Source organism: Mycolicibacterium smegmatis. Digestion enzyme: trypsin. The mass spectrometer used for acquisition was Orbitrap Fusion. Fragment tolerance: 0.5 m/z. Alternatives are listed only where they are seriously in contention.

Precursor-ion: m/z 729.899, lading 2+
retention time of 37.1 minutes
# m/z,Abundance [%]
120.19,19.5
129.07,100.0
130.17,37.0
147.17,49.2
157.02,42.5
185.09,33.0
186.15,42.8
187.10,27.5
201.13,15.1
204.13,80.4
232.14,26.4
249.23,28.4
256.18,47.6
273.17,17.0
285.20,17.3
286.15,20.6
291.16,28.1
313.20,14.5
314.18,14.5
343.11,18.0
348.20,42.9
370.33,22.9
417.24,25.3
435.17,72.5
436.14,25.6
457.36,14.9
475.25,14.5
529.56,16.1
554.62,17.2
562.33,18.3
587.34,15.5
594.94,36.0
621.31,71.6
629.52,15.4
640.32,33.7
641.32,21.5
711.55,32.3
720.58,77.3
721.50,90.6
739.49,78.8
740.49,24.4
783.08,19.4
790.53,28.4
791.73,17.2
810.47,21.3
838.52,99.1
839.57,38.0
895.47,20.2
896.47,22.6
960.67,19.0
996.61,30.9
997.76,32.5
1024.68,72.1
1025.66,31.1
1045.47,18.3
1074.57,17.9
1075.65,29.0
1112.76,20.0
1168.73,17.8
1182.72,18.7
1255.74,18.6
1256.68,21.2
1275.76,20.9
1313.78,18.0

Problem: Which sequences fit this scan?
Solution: RGEILAVVGESGSGK
How sure: very strong

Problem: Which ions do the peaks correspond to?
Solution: a1 or y1-H2O 129.07, y1 147.17, a2 or y2-H2O 186.15, y2 204.13, y3-H2O 273.17, y3 291.16, b3 343.11, y4 348.20, b7 2+ 370.33, y5-H2O 417.24, y5 435.17, y5 M+1 436.14, y7 621.31, b6 640.32, b7 739.49, b7 M+1 740.49, b8 838.52, b8 M+1 839.57, b9 895.47, b10 1024.68, b10 M+1 1025.66, b12 1168.73, b13 1255.74

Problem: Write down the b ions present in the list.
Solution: b3, b6, b7, b8, b9, b10, b12 and b13.